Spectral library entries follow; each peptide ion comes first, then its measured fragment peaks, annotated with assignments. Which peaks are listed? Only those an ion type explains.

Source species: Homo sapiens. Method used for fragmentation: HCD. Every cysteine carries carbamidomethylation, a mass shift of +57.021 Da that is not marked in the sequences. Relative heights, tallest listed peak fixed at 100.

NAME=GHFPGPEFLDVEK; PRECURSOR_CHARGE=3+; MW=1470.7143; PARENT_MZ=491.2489
      Peak    peak_mz  Abundance      label
===========================================
         1    110.073          5      Imm-H
         2    120.082         65      Imm-F
         3    129.103         11     y1-H2O
         4    130.087          6     y1-NH3
         5    147.114         16         y1
         6    155.083          4    int(PG)
         7    167.094          4         a2
         8    187.109          9 int(DV-CO)
         9    195.089         38         b2
        10    199.109          5 int(PE-CO)
        11    201.125          3 int(LD-CO)
        12    215.105          7    int(DV)
        13    227.105         18    int(PE)
        14    229.119          8    int(LD)
        15    233.167         14 int(FL-CO)
        16    258.147         19     y2-H2O
        17    261.162          7    int(FL)
        18    276.158         24         y2
        19    284.125          4   int(GPE)
        20    297.148         16     b6(2+)
        21    324.148          6     b3-H2O
        22    328.192          4   int(LDV)
        23    342.159         54         b3
        24    344.148          5   int(DVE)
        25    352.664          3 b7-H2O(2+)
        26    361.670         10     b7(2+)
        27    375.227         26         y3
        28    375.709          3     y6(2+)
        29    376.190         15   int(FLD)
        30    381.180         17  int(PGPE)
        31    435.203          3     b8(2+)
        32    439.212          4         b4
        33    457.233          3  int(LDVE)
        34    468.241          5         a5
        35    475.258          3  int(FLDV)
        36    478.222          5     b5-H2O
        37    479.751          8 y8-H2O(2+)
        38    488.757          7     y8(2+)
        39    496.234        100         b5
        40    505.232          3  int(EFLD)
        41    528.250          7 int(PGPEF)
        42    603.340         48         y5
        43    694.333          4         a7
        44    722.331         26         b7
        45    750.409         59         y6
        46    861.440         23     y7-H2O
        47    869.400          9         b8
        48    879.453         16         y7
Reliability: 99%

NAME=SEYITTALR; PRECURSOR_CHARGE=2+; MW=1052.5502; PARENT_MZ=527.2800
      Peak    peak_mz  Abundance      label
===========================================
         1    136.075         42      Imm-Y
         2    175.118         12         y1
         3    189.086         40         a2
         4    215.138          2    int(IT)
         5    217.081         59         b2
         6    249.159         22 int(YI-CO)
         7    271.175          1     y2-NH3
         8    277.153          8    int(YI)
         9    288.202          2         y2
        10    359.238          6         y3
        11    362.132          1     b3-H2O
        12    378.202          1   int(YIT)
        13    380.143         27         b3
        14    410.237          4 y7-H2O(2+)
        15    460.287         18         y4
        16    465.233          2         a4
        17    493.230          1         b4
        18    543.322          1     y5-H2O
        19    561.334        100         y5
        20    656.402          2     y6-H2O
        21    674.418         58         y6
        22    819.468          1     y7-H2O
        23    837.480         70         y7
Reliability: 99%

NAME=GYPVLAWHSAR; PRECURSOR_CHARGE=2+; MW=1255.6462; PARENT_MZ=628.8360
      Peak    peak_mz  Abundance      label
===========================================
         1    110.072         18      Imm-H
         2    136.077         38      Imm-Y
         3    169.135         45 int(PV-CO)
         4    175.120         33         y1
         5    193.099         47         a2
         6    197.130         50    int(PV)
         7    221.094          6         b2
         8    310.215         19   int(PVL)
         9    318.147         20         b3
        10    333.190         14         y3
        11    381.252         15  int(PVLA)
        12    420.731         32     y7(2+)
        13    470.252         40         y4
        14    518.792        100     y9(2+)
        15    656.331         50         y5
        16    727.369         86         y6
        17    840.456         87         y7
        18    939.521         31         y8
        19   1036.580         45         y9
Reliability: 99%

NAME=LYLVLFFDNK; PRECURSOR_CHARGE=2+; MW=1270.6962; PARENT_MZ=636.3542
      Peak    peak_mz  Abundance      label
===========================================
         1    120.081         68      Imm-F
         2    129.103         32     y1-H2O
         3    130.087          8     y1-NH3
         4    136.076        100      Imm-Y
         5    147.113         13         y1
         6    185.165         20 int(LV-CO)
         7    213.160         26    int(LV)
         8    230.078          2    int(DN)
         9    235.108          2 int(FD-CO)
        10    243.146          3     y2-H2O
        11    244.130         10     y2-NH3
        12    249.160         99         a2
        13    261.157         37         y2
        14    263.102          3    int(FD)
        15    267.149         10 int(FF-CO)
        16    277.155         75         b2
        17    295.144          5    int(FF)
        18    326.244         10   int(LVL)
        19    358.173          2     y3-H2O
        20    359.156          6     y3-NH3
        21    360.228          5   int(VLF)
        22    376.183         15         y3
        23    376.223          4   int(YLV)
        24    377.146          4   int(FDN)
        25    390.239         13         b3
        26    410.172          7   int(FFD)
        27    473.314          2  int(LVLF)
        28    506.225          4     y4-NH3
        29    523.253         23         y4
        30    653.294          3     y5-NH3
        31    670.321         16         y5
        32    783.404         18         y6
        33    882.474          7         y7
        34    995.556          6         y8
Reliability: 99%

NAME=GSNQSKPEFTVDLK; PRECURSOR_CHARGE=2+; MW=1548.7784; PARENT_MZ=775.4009
      Peak    peak_mz  Abundance      label
===========================================
         1    120.082          8      Imm-F
         2    129.103         34     y1-H2O
         3    130.088         14     y1-NH3
         4    147.114         36         y1
         5    216.136          4    int(SK)
         6    227.104         11    int(PE)
         7    243.111         18    int(NQ)
         8    259.105          8         b3
         9    260.199         74         y2
        10    369.153          8     b4-H2O
        11    370.138          7     b4-NH3
        12    375.227         22         y3
        13    387.161         15         b4
        14    456.185          8     b5-H2O
        15    457.162         12     b5-NH3
        16    474.195         21         b5
        17    474.295          5         y4
        18    574.288          7 int(PEFTV)
        19    575.342          9         y5
        20    602.292         10         b6
        21    637.838          4 y11-NH3(2+)
        22    703.371         10    y12(2+)
        23    722.408          8         y6
        24    766.401         15 prec-H2O(2+)
        25    766.893         18 prec-NH3(2+)
        26    851.449          4         y7
        27    930.487         10     y8-H2O
        28    948.511        100         y8
        29    975.451          4         b9
        30   1163.641         19        y10
        31   1175.580          8        b11
        32   1273.569          4    b12-NH3
        33   1290.611         33        b12
        34   1386.681          4    b13-NH3
        35   1403.683          8        b13
Reliability: 99%

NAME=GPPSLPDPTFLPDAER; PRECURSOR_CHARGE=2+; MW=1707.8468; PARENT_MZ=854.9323
      Peak    peak_mz  Abundance      label
===========================================
         1    127.087         19         a2
         2    155.082         19         b2
         3    167.082          1 int(PS-H2O)
         4    175.119         11         y1
         5    185.092          3    int(PS)
         6    213.086          2    int(PD)
         7    234.123          1     b3-H2O
         8    252.134          7         b3
         9    264.135          9 int(PPS-H2O)
        10    282.146          2   int(PPS)
        11    321.156         19     b4-H2O
        12    339.165         16         b4
        13    375.197         12         y3
        14    424.256         14         a5
        15    434.240         44     b5-H2O
        16    452.250         39         b5
        17    523.268          2     y9(2+)
        18    587.277         16         y5
        19    629.314          2    y11(2+)
        20    664.330          2         b7
        21    685.846          1    y12(2+)
        22    700.364          7         y6
        23    826.421          2    y15(2+)
        24    846.425          5 prec-NH3(2+)
        25   1045.531         82         y9
        26   1160.557          2        y10
        27   1257.610        100        y11
        28   1370.683          5        y12
        29   1457.739          5        y13
        30   1536.750          4    y14-H2O
        31   1554.786         14        y14
Reliability: 99%